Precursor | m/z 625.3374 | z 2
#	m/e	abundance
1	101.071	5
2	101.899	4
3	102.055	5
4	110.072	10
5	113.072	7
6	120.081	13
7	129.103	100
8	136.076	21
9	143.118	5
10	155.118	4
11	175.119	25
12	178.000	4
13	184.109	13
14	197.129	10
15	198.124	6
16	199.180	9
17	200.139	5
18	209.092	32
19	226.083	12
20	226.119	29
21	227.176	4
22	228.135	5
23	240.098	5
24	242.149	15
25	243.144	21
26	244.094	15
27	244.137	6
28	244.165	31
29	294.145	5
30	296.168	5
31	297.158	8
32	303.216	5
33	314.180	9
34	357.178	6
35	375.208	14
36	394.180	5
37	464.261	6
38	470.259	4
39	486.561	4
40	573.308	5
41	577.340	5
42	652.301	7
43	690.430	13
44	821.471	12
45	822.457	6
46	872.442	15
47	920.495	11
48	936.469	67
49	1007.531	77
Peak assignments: 1007.531 is y9, 226.119 is b2-NH3, 175.119 is y1, 243.144 is b2, 120.081 is F immonium, 690.430 is y6, 821.471 is y7, 314.180 is b3, 297.158 is b3-NH3, 464.261 is y4, 296.168 is b3-H2O, 577.340 is y5
Candidate sequences:
1) NKADMLLAFAR	very high
Mods: none; Elemental formula: C55H92N16O15S; Error: -3.7 ppm; Explained intensity: 32%; Protein's organism: Bacillus subtilis; Stretches of unproven order: N1-K2, A8-A10

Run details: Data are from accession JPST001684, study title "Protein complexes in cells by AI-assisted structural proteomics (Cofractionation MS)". Species: Bacillus subtilis subsp. subtilis str. 168. The sample: strain: 168. Proteolysis was carried out with trypsin. Instrument: Q Exactive.